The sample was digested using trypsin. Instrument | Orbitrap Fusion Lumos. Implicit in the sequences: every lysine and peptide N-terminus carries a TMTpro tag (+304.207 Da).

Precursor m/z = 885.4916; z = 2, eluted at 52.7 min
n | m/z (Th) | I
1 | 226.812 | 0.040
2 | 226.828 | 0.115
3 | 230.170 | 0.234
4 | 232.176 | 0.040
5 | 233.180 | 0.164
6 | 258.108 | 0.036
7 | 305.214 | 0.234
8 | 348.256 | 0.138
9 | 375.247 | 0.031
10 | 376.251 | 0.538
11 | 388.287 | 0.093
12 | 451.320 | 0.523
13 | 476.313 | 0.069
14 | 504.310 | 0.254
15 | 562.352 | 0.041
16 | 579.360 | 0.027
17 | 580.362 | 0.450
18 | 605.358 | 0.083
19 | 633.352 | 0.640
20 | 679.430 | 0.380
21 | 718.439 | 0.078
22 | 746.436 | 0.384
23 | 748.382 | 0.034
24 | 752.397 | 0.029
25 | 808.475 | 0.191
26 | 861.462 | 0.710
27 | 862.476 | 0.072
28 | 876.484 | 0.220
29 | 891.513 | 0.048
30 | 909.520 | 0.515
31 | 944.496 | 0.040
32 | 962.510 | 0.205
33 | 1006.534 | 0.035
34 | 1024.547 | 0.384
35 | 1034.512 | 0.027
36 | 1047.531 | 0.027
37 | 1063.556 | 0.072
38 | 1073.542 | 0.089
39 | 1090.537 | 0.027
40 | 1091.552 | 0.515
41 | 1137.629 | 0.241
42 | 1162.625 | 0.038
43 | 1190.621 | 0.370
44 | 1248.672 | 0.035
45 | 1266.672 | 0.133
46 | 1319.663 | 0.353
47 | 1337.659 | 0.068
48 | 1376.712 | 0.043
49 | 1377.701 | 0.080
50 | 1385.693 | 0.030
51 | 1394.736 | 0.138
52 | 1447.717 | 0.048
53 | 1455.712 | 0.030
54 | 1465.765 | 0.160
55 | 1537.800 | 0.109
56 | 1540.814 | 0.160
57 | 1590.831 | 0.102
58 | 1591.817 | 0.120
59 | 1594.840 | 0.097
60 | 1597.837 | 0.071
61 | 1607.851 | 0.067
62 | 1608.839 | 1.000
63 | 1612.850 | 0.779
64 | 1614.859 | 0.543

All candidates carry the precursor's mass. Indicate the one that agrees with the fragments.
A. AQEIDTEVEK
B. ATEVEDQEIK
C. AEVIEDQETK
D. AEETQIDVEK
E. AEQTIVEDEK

A.

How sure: 99%
Assignments: {"861.462": "b5", "633.352": "b3", "376.251": "b1", "451.320": "y1", "909.520": "y5", "1091.552": "b7", "580.362": "y2", "746.436": "b4", "1024.547": "y6", "679.430": "y3", "1190.621": "b8", "1319.663": "b9", "504.310": "b2", "1137.629": "y7", "305.214": "whole tag", "876.484": "parent-H2O++", "962.510": "b6", "808.475": "y4", "348.256": "a1", "1394.736": "y9", "1266.672": "y8", "1073.542": "b7-H2O", "605.358": "a3", "1377.701": "y9-NH3", "718.439": "a4", "1063.556": "a7", "476.313": "a2", "891.513": "y5-H2O", "1376.712": "y9-H2O", "562.352": "y2-H2O", "944.496": "b6-H2O", "1162.625": "a8", "258.108": "internal QE", "1006.534": "y6-H2O", "1248.672": "y8-H2O"}